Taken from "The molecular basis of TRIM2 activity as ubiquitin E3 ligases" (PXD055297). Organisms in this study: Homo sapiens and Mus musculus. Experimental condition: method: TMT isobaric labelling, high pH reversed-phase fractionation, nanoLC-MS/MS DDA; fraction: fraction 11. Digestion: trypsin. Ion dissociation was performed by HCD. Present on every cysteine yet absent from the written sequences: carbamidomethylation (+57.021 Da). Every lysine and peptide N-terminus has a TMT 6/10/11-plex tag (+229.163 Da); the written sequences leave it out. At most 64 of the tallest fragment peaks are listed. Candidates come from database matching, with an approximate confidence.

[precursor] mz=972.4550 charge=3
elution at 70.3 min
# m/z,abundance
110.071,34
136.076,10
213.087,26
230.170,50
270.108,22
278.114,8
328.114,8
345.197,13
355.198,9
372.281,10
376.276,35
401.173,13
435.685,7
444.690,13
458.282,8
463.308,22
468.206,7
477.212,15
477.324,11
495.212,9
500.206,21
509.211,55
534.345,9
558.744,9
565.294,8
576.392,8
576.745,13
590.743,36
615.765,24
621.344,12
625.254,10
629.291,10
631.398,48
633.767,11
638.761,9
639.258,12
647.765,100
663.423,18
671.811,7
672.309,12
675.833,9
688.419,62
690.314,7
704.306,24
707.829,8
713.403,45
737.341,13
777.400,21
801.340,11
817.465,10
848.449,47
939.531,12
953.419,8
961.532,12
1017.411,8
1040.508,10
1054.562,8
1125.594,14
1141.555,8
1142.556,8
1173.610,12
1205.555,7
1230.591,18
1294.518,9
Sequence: DM[Oxidation]HGDSEYNIMFGPDICGPGTK
Conf.: firm
PTMs: oxidation on M2; Chemical formula: C119[13C]8H193N29[15N]2O41S3; Calculated monoisotopic mass: 2914.3341 Da; Bonds covered: 16 of 21; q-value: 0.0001; Observed mass: 2914.343 Da
Peak labels: 110.07 -> imm. H | 136.08 -> imm. Y | 213.09 -> int(PD) | 230.17 -> cleaved tag | 270.11 -> int(GPD) | 278.11 -> int(YN) | 345.20 -> b(1) | 376.28 -> y(1) | 401.17 -> b(5)^2+ | 435.69 -> b(6)-H2O^2+ | 444.69 -> b(6)^2+ | 477.32 -> y(2) | 500.21 -> b(7)-H2O^2+ | 509.21 -> b(7)^2+ | 534.35 -> y(3) | 565.29 -> b(3)-CH4SO | 590.74 -> b(8)^2+ | 629.29 -> b(3) | 631.40 -> y(4) | 638.76 -> b(9)-H2O^2+ | 639.26 -> b(9)-H2O^2+ iso1 | 647.77 -> b(9)^2+ | 688.42 -> y(5) | 704.31 -> b(10)^2+ | 737.34 -> b(5)-CH4SO | 801.34 -> b(5) | 848.45 -> y(6) | 953.42 -> b(7)-CH4SO | 961.53 -> y(7) | 1017.41 -> b(7) | 1173.61 -> y(9) | 1294.52 -> b(9)
Probable second peptide in the scan: M[Oxidation]IATDPDDTHAYNVADFESLSK [z=3] - 463.31 -> y(2) | 576.39 -> y(3) | 663.42 -> y(4) | 777.40 -> b(5) | 939.53 -> y(6) | 1054.56 -> y(7) | 1125.59 -> y(8) | 1205.56 -> b(9)